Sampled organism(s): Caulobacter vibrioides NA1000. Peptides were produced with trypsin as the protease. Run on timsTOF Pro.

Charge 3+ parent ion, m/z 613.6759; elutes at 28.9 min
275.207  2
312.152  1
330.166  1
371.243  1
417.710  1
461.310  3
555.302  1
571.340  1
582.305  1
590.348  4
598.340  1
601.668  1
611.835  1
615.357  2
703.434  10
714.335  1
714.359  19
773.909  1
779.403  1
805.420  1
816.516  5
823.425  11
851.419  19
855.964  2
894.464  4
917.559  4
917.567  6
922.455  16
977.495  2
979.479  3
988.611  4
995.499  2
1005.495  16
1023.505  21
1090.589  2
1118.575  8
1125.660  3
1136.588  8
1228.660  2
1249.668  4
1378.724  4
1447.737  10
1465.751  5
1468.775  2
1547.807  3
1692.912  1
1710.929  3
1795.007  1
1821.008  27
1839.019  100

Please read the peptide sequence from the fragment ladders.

Neutral mass 1838.006 Da (precursor m/z 613.6759, 3+).

y ions, from the C-terminus, starting at water plus a proton (19.018):
y2 275.207: +256.189 = perhaps K + K
y4 461.310: +186.103 = perhaps S + V (order unknown)
y5 590.348: +129.038 = E
y6 703.434: +113.086 = L/I
y7 816.516: +113.082 = L/I
y8 917.567: +101.051 = T
y9 988.611: +71.044 = A
y10 1125.660: +137.049 = H
y? 1468.775: +343.115 = a gap that this step does not resolve
Last y ion to MH+: 370.24 = a gap that this step does not resolve

Take a proton (1.007) as the start and read the b series from the N-terminus:
b? 371.243: +370.236 = a gap that this step does not resolve
b? 714.359: +343.116 = a gap that this step does not resolve
b? 851.419: +137.060 = H
b? 922.455: +71.036 = A
b? 1023.505: +101.050 = T
b? 1136.588: +113.083 = L/I
b? 1249.668: +113.080 = L/I
b? 1378.724: +129.056 = E
b? 1465.751: +87.027 = S
b? 1692.912: +227.161 = perhaps K + V (order unknown)
Whole peptide (MH+, less water) minus the last b ion: 128.09 = K

Joining the ladders at b 1465.751 and y 275.207: 99.06 = V
Joining the ladders at b 1692.912 and y 275.207: 128.10 = K

From these steps alone: {370.236}{343.116}HATLLESVKK. Read L as L or I.

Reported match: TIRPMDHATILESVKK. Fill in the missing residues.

- TIR: calculated 370.233, observed 370.236
- PMD: calculated 343.120, observed 343.116
The peptide's calculated mass is 1838.008 Da.

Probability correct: 99%
Fragment annotation: 275.207: y_2 | 330.166: internal LES | 371.243: b_3 | 461.310: y_4 | 582.305: b_5-NH3 | 590.348: y_5 | 611.835: y_11-H2O²⁺ | 703.434: y_6 | 714.359: b_6 | 773.909: b_14-H2O²⁺ | 816.516: y_7 | 823.425: a_7 | 851.419: b_7 | 894.464: a_8 | 917.567: y_8 | 922.455: b_8 | 988.611: y_9 | 1005.495: b_9-H2O | 1023.505: b_9 | 1118.575: b_10-H2O | 1125.660: y_10 | 1136.588: b_10 | 1249.668: b_11 | 1378.724: b_12 | 1447.737: b_13-H2O | 1465.751: b_13 | 1468.775: y_13 | 1547.807: b_14-NH3 | 1692.912: b_15 | 1839.019: p